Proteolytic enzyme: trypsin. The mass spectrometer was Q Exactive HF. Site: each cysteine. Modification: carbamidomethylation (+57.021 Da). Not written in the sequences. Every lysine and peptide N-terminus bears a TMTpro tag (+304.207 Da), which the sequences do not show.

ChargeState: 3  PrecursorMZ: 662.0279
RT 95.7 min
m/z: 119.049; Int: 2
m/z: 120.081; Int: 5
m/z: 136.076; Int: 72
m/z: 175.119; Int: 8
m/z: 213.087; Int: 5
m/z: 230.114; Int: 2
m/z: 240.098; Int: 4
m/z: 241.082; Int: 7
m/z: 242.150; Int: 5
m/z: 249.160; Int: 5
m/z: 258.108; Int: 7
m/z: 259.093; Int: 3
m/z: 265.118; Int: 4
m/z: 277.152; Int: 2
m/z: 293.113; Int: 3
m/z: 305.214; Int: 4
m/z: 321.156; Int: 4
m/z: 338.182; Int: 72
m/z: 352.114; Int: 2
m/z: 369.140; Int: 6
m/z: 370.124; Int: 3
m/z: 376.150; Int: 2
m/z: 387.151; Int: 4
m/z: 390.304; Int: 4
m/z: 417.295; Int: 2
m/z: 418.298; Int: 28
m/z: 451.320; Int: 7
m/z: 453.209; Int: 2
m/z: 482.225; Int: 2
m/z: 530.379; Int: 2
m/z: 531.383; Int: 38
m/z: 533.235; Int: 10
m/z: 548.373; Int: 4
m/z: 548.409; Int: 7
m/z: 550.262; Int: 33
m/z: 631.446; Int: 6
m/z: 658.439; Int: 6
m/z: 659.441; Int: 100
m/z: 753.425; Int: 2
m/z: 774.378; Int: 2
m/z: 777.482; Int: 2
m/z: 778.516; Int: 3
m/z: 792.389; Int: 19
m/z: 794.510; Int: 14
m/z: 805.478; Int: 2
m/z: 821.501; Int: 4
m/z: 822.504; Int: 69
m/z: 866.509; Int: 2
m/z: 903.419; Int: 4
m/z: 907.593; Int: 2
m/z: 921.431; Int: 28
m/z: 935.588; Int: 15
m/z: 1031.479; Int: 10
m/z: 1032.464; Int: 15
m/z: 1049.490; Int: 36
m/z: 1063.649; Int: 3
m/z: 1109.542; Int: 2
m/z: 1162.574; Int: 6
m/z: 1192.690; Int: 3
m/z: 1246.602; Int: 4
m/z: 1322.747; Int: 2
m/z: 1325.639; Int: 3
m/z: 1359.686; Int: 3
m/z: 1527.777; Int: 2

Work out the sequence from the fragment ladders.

The precursor sits at m/z 662.0279 with charge 3+, so the neutral mass is 1983.062 Da.

Start at 19.018 (water plus a proton) and follow the y series from the C-terminus:
y1 175.119: +156.101 = R
y2 338.182: +163.063 = Y
y3 453.209: +115.027 = D
y4 550.262: +97.053 = P
y6 792.389: +242.127 = maybe E + L/I; order not shown
y7 921.431: +129.042 = E
y8 1049.490: +128.059 = Q
y9 1162.574: +113.084 = L/I
y10 1325.639: +163.065 = Y
What is left from the last y ion to MH+: 658.43 = a gap, not read here

b series from the N-terminal end, starting value H+ (1.007):
b1 418.298: +417.291 = L/I with the terminal +304.21
b2 531.383: +113.085 = L/I
b3 659.441: +128.058 = Q
b4 822.504: +163.063 = Y
b5 935.588: +113.084 = L/I
b6 1063.649: +128.061 = Q
b7 1192.690: +129.041 = E

What the steps support is LLQYLQE<242.127>PDYR; they leave the rest open. Any L could be I.

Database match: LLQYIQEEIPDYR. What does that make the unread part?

242.127 = EI (calculated 242.127)
Peptide mass: 1983.064 Da (calculated).

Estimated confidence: 99%
Matched peaks: {"136.076": "Y immonium", "175.119": "y1", "213.087": "internal-PD", "230.114": "internal-QE-CO", "240.098": "internal-QE-H2O", "241.082": "internal-EE-H2O", "242.150": "internal-LQ", "258.108": "internal-QE", "259.093": "internal-EE", "305.214": "intact tag", "321.156": "y2-NH3", "338.182": "y2", "369.140": "internal-QEE-H2O", "376.150": "internal-PDY", "387.151": "internal-QEE", "390.304": "a1", "418.298": "b1", "453.209": "y3", "531.383": "b2", "533.235": "y4-NH3", "550.262": "y4", "631.446": "a3", "659.441": "b3", "774.378": "y6-H2O", "792.389": "y6", "794.510": "a4", "805.478": "b4-NH3", "822.504": "b4", "903.419": "y7-H2O", "907.593": "a5", "921.431": "y7", "935.588": "b5", "1031.479": "y8-H2O", "1032.464": "y8-NH3", "1049.490": "y8", "1063.649": "b6", "1162.574": "y9", "1192.690": "b7", "1325.639": "y10"}